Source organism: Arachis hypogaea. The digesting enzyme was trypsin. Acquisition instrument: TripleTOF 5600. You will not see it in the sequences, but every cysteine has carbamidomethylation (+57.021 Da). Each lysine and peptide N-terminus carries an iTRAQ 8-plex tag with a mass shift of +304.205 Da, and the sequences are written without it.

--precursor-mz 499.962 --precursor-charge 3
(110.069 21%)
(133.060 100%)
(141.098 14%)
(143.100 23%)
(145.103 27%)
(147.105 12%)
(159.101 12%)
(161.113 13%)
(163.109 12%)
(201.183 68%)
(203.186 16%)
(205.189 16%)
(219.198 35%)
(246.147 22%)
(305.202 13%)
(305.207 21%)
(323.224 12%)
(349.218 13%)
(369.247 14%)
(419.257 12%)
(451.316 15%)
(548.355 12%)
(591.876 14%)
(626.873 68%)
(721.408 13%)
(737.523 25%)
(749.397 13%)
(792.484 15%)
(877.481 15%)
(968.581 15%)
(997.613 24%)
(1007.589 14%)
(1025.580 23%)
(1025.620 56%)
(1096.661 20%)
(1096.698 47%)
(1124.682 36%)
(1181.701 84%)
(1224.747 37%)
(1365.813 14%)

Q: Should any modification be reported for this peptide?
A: No modification to report.

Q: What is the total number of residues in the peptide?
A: A total of 10 residues.

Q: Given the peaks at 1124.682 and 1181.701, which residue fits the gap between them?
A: The gap comes to 57.019. The residue that fits is glycine (G), residue mass 57.021.

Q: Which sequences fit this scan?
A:
#1 KSGSGVGALN (99%)

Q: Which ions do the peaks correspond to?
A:
| m/z | ion |
|---|---|
| 133.060 | y1 +N |
| 246.147 | y2 +L |
| 737.523 | b1 +K |
| 369.247 | b1 2+ |
| 968.581 | b4 +SGS |
| 1025.620 | b5 +G |
| 1124.682 | b6 +V |
| 1181.701 | b7 +G |
| 626.873 | b8 2+ +A |
| 1365.813 | b9 +L |
| 1007.589 | b5-H2O |
| 997.613 | a5 |
| 1096.698 | a6 |
| 305.207 | cleaved tag |

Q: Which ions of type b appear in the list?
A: b1, b4, b5, b6, b7, b8 and b9.

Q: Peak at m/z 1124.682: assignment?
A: m/z 1124.682 is b6: the first 6 residues (KSGSGV), charge 1+.